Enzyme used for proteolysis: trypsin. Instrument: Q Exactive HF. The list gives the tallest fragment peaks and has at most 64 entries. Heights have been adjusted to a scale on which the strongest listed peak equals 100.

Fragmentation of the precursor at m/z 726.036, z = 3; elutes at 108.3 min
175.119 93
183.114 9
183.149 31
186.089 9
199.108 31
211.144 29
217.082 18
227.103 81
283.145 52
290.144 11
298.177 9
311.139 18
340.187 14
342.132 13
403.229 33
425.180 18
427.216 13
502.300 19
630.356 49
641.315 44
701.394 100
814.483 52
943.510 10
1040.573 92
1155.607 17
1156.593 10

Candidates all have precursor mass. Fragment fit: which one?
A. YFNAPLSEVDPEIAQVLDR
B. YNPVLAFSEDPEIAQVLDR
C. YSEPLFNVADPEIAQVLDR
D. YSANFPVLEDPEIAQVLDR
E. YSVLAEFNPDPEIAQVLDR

Which one? A, YFNAPLSEVDPEIAQVLDR. Series b and y, matched ions: 12 for A, 10 for B, 10 for C, 10 for D and 10 for E.

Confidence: 99%
Marked peaks: 701.394 y6+, 175.119 y1+, 1040.573 y9+, 227.103 internal PE, 283.145 a2+, 814.483 y7+, 630.356 y5+, 641.315 internal PLSEVD, 403.229 y3+, 199.108 internal PE-CO, 183.149 internal PL-CO, 211.144 internal PL, 502.300 y4+, 311.139 b2+, 217.082 internal SE, 425.180 b3+, 1155.607 y10+, 340.187 internal PEI, 427.216 internal PLSE, 342.132 internal DPE, 290.144 y2+, 943.510 y8+, 298.177 internal PLS, 186.089 internal NA